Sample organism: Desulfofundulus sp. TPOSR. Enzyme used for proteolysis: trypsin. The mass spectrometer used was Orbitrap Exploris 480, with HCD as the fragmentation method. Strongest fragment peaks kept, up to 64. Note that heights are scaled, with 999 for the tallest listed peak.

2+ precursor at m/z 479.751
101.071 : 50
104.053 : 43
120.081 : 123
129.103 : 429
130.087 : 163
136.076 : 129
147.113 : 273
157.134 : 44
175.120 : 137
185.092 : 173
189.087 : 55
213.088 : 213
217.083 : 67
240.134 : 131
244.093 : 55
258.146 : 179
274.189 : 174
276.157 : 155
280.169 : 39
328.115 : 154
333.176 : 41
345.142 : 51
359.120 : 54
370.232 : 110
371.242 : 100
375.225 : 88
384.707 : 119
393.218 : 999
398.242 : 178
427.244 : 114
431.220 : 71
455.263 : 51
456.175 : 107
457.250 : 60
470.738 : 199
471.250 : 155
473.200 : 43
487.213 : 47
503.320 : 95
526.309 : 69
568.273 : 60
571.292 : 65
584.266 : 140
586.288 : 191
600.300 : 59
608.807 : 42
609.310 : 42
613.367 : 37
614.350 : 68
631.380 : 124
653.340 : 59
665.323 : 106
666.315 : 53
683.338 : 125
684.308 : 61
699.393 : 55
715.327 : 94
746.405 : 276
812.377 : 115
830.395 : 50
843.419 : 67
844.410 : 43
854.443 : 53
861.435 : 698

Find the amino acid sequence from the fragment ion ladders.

For the precursor at m/z 479.751 in charge state 2+, the neutral mass is 957.487 Da.

y ions, from the C-terminus, starting at water plus a proton (19.018):
y1 147.113: +128.095 = K
y2 276.157: +129.044 = E
y3 375.225: +99.068 = V
y4 503.320: +128.095 = K
y5 631.380: +128.060 = Q
y6 746.405: +115.025 = D
y7 861.435: +115.030 = D
Gap from the last y ion to MH+: 97.06 = P

In the b series, reading runs from the N-terminus and begins at a proton (1.007):
b2 213.088: +212.081 = a gap that may be D + P (this step gives no order)
b3 328.115: +115.027 = D
b4 456.175: +128.060 = Q
b5 584.266: +128.091 = K
b6 683.338: +99.072 = V
b7 812.377: +129.039 = E
The whole peptide (MH+ - H2O) lies 128.11 above the last b ion, matching K

Peptide: PDDQKVEK | calculated mass: 957.477 Da.

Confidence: 0.90
Assigned peaks: 861.435 y7, 129.103 y1-H2O, 746.405 y6, 147.113 y1, 213.088 b2, 470.738 prec-H2O(2+), 258.146 y2-H2O, 185.092 a2, 130.087 y1-NH3, 276.157 y2, 328.115 b3, 584.266 b5, 683.338 b6, 631.380 y5, 812.377 b7, 456.175 b4, 665.323 b6-H2O, 503.320 y4, 375.225 y3, 431.220 y7(2+), 614.350 y5-NH3, 843.419 y7-H2O, 244.093 int DQ, 359.120 int DDQ, 666.315 b6-NH3, 101.071 imm Q, 487.213 int DDQK, 844.410 y7-NH3, 613.367 y5-H2O